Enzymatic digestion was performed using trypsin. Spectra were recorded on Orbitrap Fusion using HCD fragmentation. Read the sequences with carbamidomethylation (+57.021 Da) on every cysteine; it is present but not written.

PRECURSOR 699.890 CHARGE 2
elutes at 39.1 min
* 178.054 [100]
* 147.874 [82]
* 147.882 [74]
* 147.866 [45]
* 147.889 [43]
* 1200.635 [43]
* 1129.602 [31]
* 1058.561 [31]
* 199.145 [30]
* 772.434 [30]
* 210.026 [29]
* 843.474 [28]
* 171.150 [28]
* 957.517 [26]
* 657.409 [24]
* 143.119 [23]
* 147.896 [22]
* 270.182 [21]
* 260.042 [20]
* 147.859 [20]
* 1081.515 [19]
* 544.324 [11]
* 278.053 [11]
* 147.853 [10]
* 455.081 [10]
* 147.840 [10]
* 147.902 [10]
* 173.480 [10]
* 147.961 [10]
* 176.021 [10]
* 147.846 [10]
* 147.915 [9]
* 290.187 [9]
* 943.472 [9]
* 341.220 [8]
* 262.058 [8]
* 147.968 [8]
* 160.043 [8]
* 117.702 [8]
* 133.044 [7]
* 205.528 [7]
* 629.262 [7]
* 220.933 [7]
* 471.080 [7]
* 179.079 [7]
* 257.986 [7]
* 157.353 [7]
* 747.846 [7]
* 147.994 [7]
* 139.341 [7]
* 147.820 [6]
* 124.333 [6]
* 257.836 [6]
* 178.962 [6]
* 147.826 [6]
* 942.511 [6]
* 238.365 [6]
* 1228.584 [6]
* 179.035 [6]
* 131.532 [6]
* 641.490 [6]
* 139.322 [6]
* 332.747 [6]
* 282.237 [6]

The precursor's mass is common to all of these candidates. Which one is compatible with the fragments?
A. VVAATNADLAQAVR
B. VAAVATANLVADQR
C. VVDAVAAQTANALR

Choice A, VVAATNADLAQAVR.

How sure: 99%
Matched peaks:
| m/z | ion |
|---|---|
| 1200.635 | y12 |
| 1129.602 | y11 |
| 1058.561 | y10 |
| 199.145 | b2 |
| 772.434 | y7 |
| 843.474 | y8 |
| 171.150 | a2 |
| 957.517 | y9 |
| 657.409 | y6 |
| 270.182 | b3 |
| 544.324 | y5 |
| 341.220 | b4 |